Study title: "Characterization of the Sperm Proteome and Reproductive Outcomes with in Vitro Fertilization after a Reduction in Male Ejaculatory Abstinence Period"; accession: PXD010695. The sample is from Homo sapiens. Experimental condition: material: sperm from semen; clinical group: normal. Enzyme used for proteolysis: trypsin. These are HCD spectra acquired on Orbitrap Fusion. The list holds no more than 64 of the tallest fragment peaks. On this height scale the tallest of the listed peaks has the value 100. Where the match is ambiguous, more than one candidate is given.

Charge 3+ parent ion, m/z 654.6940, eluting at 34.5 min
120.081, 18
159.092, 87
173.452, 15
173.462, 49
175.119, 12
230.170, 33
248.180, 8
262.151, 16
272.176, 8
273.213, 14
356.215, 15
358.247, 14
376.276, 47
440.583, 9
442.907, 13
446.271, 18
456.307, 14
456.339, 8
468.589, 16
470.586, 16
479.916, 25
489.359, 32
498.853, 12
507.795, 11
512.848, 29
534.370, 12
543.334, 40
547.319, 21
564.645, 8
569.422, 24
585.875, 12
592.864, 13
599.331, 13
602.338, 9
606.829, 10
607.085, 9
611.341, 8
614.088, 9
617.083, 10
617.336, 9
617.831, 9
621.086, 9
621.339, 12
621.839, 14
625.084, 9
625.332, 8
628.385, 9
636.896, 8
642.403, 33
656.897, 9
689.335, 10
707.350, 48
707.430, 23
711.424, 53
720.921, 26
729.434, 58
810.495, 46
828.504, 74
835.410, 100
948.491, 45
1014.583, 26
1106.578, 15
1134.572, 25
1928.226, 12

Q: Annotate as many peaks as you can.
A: 175.119: y1, 262.151: y2, 446.271: y4, 547.319: y5, 707.350: y6, 835.410: y7, 948.491: y8, 1134.572: y9, 543.334: b3, 642.403: b4, 729.434: b5, 828.504: b6, 1014.583: b7, 689.335: y6-H2O, 711.424: b5-H2O, 810.495: b6-H2O, 159.092: imm. W, 230.170: intact tag

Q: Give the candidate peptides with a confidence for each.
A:
- [TMT6plex]-EALVSVWLQC[Carbamidomethyl]TAISR | very high, 99%

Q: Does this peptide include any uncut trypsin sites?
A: None were missed.

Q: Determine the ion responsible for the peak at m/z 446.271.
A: The ion y4 gives the peak at m/z 446.271; it corresponds to the last 4 residues (AISR), charge 1+.